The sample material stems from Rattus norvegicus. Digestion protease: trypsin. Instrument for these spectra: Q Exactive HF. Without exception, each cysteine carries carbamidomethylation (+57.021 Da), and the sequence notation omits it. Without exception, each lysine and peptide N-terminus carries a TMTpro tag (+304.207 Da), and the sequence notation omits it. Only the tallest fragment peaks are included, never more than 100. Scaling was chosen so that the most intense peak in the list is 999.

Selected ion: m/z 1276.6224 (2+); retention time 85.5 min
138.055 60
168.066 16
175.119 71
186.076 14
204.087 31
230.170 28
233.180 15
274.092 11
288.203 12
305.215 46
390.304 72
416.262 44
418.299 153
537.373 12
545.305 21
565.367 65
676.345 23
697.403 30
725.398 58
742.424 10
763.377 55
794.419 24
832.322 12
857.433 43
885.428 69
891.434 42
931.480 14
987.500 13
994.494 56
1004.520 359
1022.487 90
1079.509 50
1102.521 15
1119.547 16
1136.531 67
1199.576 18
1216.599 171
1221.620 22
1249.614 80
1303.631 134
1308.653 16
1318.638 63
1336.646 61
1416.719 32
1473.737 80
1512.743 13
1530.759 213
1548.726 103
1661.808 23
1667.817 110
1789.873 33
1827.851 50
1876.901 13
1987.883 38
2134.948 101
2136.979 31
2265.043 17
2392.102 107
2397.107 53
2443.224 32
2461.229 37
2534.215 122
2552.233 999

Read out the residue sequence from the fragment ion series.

For precursor m/z 1276.6224 and charge 2+: neutral mass 2551.230 Da.

Take water plus a proton (19.018) as the start and read the y series from the C-terminus:
y1 175.119: +156.101 = R
y2 288.203: +113.084 = L/I
y3 416.262: +128.059 = Q
y4 545.305: +129.043 = E
y5 676.345: +131.040 = M
y6 763.377: +87.032 = S
y7 891.434: +128.057 = Q
y8 1004.520: +113.086 = L/I
y9 1119.547: +115.027 = D
y10 1216.599: +97.052 = P
y11 1303.631: +87.032 = S
y12 1416.719: +113.088 = L/I
y13 1473.737: +57.018 = G
y14 1530.759: +57.022 = G
y15 1667.817: +137.058 = H
y16 1827.851: +160.034 = C(+57.02)
y17 1987.883: +160.032 = C(+57.02)
y18 2134.948: +147.065 = F
Taking the last y ion from MH+ leaves 417.29 = L/I with the terminal +304.21

b fragments, read from the N-terminus, starting with one proton (1.007):
b1 418.299: +417.292 = L/I with the terminal +304.21
b2 565.367: +147.068 = F
b3 725.398: +160.031 = C(+57.02)
b4 885.428: +160.030 = C(+57.02)
b5 1022.487: +137.059 = H
b6 1079.509: +57.022 = G
b7 1136.531: +57.022 = G
b8 1249.614: +113.083 = L/I
b9 1336.646: +87.032 = S
b11 1548.726: +212.080 = a gap that fits D + P (order open)
b12 1661.808: +113.082 = L/I
b13 1789.873: +128.065 = Q
b14 1876.901: +87.028 = S
b16 2136.979: +260.078 = a gap that fits E + M (order open)
b17 2265.043: +128.064 = Q
Mass difference, last b ion to MH+ minus H2O: 269.18 = a gap that fits L/I + R (order open)

Matched to IFCCHGGLSPDLQSMEQIR, 2551.231 Da calc. The mass differences alone cannot distinguish L from I.

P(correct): 99%
Identified fragments:
  175.119 y1
  288.203 y2
  416.262 y3
  545.305 y4
  676.345 y5
  763.377 y6
  891.434 y7
  1004.520 y8
  1119.547 y9
  1216.599 y10
  1303.631 y11
  1416.719 y12
  1473.737 y13
  1530.759 y14
  1667.817 y15
  1827.851 y16
  1987.883 y17
  2134.948 y18
  418.299 b1
  565.367 b2
  725.398 b3
  885.428 b4
  1022.487 b5
  1079.509 b6
  1136.531 b7
  1249.614 b8
  1336.646 b9
  1548.726 b11
  1661.808 b12
  1789.873 b13
  1876.901 b14
  2136.979 b16
  2265.043 b17
  987.500 y8-NH3
  1102.521 y9-NH3
  1199.576 y10-NH3
  1512.743 y14-H2O
  1318.638 b9-H2O
  390.304 a1
  537.373 a2
  697.403 a3
  857.433 a4
  994.494 a5
  1221.620 a8
  1308.653 a9
  2552.233 parent
  305.215 tag ion